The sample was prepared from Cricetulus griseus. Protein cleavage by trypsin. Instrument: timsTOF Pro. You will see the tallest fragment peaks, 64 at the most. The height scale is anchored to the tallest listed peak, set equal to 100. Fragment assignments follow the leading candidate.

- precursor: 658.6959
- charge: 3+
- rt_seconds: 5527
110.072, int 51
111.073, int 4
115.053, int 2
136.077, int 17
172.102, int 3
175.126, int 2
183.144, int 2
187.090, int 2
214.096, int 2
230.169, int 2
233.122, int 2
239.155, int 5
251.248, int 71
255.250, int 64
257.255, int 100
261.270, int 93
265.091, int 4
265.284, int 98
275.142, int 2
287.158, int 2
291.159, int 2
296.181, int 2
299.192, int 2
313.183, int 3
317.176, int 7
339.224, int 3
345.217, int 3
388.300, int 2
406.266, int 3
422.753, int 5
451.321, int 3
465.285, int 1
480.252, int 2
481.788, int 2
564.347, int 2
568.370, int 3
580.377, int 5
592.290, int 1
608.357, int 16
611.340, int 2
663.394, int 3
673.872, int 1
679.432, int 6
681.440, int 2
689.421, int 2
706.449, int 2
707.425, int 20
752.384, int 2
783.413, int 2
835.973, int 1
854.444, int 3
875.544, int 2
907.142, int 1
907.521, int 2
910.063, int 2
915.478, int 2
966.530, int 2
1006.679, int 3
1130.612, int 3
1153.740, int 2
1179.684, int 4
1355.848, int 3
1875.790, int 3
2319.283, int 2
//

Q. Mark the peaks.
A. {"110.072": "imm(H)", "707.425": "b4", "136.077": "imm(Y)", "608.357": "b3", "679.432": "a4", "422.753": "b5++", "451.321": "y1", "406.266": "b1", "1130.612": "y6", "854.444": "y4", "611.340": "y2", "689.421": "b4-H2O"}

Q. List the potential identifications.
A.
- [+304.2071]-TTTVHYIGWC[+57.0215]K[+304.2071] (confidence 99%)

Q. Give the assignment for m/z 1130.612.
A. The identity of the m/z 1130.612 peak is y6: the last 6 residues (YIGWCK), charge 1+.